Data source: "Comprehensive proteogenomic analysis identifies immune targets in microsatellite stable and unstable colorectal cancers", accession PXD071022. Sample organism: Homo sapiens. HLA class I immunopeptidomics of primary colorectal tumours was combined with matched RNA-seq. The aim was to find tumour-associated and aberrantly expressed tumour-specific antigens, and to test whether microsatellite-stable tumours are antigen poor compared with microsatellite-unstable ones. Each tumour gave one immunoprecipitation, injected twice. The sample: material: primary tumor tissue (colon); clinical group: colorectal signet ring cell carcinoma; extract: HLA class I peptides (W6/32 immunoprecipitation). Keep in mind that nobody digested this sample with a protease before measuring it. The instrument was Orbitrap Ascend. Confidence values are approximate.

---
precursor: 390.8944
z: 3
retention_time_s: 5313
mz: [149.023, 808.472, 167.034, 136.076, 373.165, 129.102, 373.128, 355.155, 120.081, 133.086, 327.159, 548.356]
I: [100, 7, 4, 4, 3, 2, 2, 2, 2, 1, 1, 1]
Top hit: YAKPYFLRL, probability 90%
Molecular formula: C59H87N13O12
Theoretical neutral mass: 1169.6597 Da
Precursor mass error: +1.4 ppm
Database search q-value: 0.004
Taxon: Homo sapiens
Observed mass: 1169.661 Da
Order not shown by the fragments: Y1-K3, P4-Y5, F6-L9
Fragment ions: 808.472 (y6); 136.076 (immonium Y); 120.081 (immonium F); 548.356 (y4)